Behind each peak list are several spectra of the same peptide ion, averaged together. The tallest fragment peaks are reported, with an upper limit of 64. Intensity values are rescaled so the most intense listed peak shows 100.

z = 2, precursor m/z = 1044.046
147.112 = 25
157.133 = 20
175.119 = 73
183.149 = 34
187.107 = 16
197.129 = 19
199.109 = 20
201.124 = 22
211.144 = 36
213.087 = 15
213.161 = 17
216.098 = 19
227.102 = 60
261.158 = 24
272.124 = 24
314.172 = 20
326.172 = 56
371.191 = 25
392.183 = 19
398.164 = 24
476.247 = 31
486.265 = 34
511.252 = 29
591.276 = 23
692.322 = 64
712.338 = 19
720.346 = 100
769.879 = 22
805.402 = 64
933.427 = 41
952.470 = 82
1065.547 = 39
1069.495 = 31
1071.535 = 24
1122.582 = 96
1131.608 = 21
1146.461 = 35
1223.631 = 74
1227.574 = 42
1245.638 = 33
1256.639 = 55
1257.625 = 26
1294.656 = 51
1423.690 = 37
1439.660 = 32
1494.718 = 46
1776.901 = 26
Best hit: PEVAFANLNDIAGLAEAMLK
Confidence: good
Elemental formula: C93H151N23O29S; Monoisotopic mass: 2086.0769 Da; Intensity explained: 16%; Backbone bonds with an ion: 5 of 19; Organism: Escherichia coli
Assignments: 147.112 y1 | 199.109 a2 | 227.102 b2 | 326.172 b3 | 712.338 b7-17 | 1131.608 y11 | 1245.638 y12 | 1294.656 b13-18

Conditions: The sample material stems from Escherichia coli. The fragmentation method was HCD.